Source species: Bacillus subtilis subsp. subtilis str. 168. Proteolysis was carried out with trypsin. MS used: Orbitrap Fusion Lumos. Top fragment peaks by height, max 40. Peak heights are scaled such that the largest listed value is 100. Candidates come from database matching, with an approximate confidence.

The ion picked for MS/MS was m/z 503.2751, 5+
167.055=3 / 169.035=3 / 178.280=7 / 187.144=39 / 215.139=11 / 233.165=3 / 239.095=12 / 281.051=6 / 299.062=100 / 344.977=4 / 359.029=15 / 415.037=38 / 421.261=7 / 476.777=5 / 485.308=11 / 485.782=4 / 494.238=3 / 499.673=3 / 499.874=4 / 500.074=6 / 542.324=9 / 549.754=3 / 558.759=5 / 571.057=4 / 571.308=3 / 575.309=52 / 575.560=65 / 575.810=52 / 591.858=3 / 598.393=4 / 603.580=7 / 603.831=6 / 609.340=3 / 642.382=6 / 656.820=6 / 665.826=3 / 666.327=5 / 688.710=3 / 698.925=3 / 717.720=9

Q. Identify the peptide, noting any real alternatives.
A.
1. TLFSTHYHELTVLEDKLPQLK | 0.99

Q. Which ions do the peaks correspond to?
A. 187.144 is a2 | 215.139 is b2 | 421.261 is y7^2 | 476.777 is y8-H2O^2 | 485.308 is y4 | 485.782 is y8^2 | 494.238 is b8^2 | 499.673 is p-H2O^5 | 499.874 is p-NH3^5 | 500.074 is p-NH3^5 iso1 | 542.324 is y9^2 | 549.754 is b9-H2O^2 | 558.759 is b9^2 | 591.858 is y10^2 | 598.393 is y5 | 609.340 is y15^3 | 642.382 is y11^2 | 656.820 is b11-H2O^2 | 665.826 is b11^2 | 688.710 is y17^3 | 698.925 is y12^2 | 717.720 is y18^3

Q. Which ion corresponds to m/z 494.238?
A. m/z 494.238 is assigned as b8^2, that is, the first 8 residues (TLFSTHYH), charge 2+.

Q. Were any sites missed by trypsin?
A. Yes; the enzyme missed 1, after K16.

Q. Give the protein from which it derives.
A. DNA mismatch repair protein MutS (mutS, P49849), residues 711 to 731.

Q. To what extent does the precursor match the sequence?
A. Theoretical m/z 503.2747; mass error +0.7 ppm.